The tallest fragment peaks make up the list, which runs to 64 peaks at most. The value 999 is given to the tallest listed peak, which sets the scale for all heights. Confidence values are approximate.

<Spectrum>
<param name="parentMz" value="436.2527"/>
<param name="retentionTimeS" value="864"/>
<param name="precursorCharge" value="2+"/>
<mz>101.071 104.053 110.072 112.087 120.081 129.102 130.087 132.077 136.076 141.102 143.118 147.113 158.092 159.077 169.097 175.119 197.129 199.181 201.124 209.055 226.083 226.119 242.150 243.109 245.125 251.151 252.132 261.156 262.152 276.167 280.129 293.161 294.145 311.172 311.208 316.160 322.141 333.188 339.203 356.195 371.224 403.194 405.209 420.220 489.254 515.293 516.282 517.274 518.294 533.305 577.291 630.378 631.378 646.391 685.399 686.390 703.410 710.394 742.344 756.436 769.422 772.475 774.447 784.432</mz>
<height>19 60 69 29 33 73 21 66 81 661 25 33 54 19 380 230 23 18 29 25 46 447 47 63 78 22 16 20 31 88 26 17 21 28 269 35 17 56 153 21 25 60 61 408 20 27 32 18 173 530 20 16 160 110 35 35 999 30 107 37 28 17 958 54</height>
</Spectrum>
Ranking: {"PAGLISASR": "99%"}
PTMs: none | Elemental formula: C37H66N12O12 | Theoretical neutral mass: 870.4923 Da | Mass error: -1.7 ppm | Explained intensity: 78% | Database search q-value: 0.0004 | Protein match: Histone H1t (H1-6, P22492) | Position in protein: 29-37
Ion assignments: 112.087 is imm(R-NH3), 141.102 is a_2, 158.092 is y_1-NH3, 159.077 is internal SA, 169.097 is b_2, 175.119 is y_1, 201.124 is internal IS, 226.119 is b_3, 242.150 is internal AGL, 245.125 is y_2-NH3, 262.152 is y_2, 311.208 is a_4, 316.160 is y_3-NH3, 333.188 is y_3, 339.203 is b_4, 403.194 is y_4-NH3, 420.220 is y_4, 515.293 is y_5-H2O, 516.282 is y_5-NH3, 533.305 is y_5, 646.391 is y_6, 685.399 is y_7-H2O, 686.390 is y_7-NH3, 703.410 is y_7, 756.436 is y_8-H2O, 774.447 is y_8

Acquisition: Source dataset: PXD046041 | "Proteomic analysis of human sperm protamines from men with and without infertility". Biological source: Homo sapiens. Conditions of this sample: material: sperm; extract: acid-extracted protamines, gel bands of protamine 1 and 2. Digestion protease: trypsin. Acquired on Orbitrap Fusion Lumos.